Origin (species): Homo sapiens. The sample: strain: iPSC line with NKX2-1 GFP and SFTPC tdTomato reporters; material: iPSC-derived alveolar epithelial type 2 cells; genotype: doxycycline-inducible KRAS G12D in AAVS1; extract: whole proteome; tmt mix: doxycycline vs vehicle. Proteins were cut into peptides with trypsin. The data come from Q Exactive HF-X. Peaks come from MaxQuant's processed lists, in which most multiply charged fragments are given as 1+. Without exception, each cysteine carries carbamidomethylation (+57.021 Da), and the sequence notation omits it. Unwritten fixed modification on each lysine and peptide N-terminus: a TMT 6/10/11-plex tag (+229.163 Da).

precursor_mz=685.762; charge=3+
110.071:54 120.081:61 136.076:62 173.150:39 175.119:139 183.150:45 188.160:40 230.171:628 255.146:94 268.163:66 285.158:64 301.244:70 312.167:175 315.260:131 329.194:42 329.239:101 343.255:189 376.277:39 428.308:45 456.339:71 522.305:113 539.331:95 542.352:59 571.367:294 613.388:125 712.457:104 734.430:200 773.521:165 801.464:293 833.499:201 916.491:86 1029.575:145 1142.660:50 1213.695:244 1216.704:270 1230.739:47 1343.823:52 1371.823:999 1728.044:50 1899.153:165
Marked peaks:
- 230.17: intact tag
- 773.52: y4
- 175.12: y1
- 613.39: b4
- 712.46: b5
- 329.24: b1
- 301.24: a1
- 542.35: b3
- 1343.82: y9
- 1230.74: y8
- 428.31: b2
Best match: VVNAVLTQIDQIKR
Confidence in the match: very high, 99%
Modified residues: only the fixed ones
Formula: C86[13C]8H165N23[15N]2O25
Theoretical neutral mass: 2054.2618 Da
Share of listed intensity explained: 26%
Cleavages seen: 8 of 13
From protein: Pachytene checkpoint protein 2 homolog (TRIP13, Q15645)
Position in protein: 276-289
Precursor neutral mass: 2054.264 Da